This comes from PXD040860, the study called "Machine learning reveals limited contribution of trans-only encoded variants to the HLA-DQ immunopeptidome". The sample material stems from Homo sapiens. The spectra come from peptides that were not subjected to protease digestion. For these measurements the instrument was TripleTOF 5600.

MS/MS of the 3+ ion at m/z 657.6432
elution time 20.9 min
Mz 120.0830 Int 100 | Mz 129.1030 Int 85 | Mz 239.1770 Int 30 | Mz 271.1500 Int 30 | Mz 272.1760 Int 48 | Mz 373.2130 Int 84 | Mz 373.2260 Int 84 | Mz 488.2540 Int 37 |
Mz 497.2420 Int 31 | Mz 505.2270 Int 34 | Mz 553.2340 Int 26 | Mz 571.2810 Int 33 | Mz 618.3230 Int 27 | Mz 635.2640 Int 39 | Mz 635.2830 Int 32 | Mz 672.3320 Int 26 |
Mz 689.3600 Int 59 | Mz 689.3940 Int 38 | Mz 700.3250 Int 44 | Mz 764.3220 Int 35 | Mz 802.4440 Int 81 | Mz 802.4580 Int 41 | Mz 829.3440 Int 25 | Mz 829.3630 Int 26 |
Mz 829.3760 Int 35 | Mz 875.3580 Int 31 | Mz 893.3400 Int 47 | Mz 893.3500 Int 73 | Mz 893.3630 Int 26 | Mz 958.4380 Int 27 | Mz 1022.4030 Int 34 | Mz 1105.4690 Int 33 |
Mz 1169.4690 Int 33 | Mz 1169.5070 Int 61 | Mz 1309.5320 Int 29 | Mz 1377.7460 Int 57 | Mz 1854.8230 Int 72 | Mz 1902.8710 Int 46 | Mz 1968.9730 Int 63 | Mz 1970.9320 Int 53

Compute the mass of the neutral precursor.
1969.908 Da, found by subtracting 1.00728 from the m/z and multiplying the difference by 3.

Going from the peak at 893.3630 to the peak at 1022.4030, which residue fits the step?
The spacing of 129.0400 matches glutamate (E), whose residue mass is 129.0426.

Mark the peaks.
y2 (272.1760); y3 (373.2130); y4 (488.2540); y5 (635.2830); y6 (764.3220); y7 (893.3630); y8 (1022.4030); y9 (1169.4690); b5 (618.3230); b6 (689.3600); b7 (802.4440); y5-CH4SO (571.2810); y6-CH4SO (700.3250); y7-CH4SO (829.3630); y7-H2O (875.3580); b6-NH3 (672.3320); F immonium (120.0830)

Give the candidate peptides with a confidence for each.
FDKNLALFEEEM(+15.99)DTRP, probability 0.99

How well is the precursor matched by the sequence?
Calc. m/z 657.6437, error -0.7 ppm.

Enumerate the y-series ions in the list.
y2, y3, y4, y5, y6, y7, y8 and y9.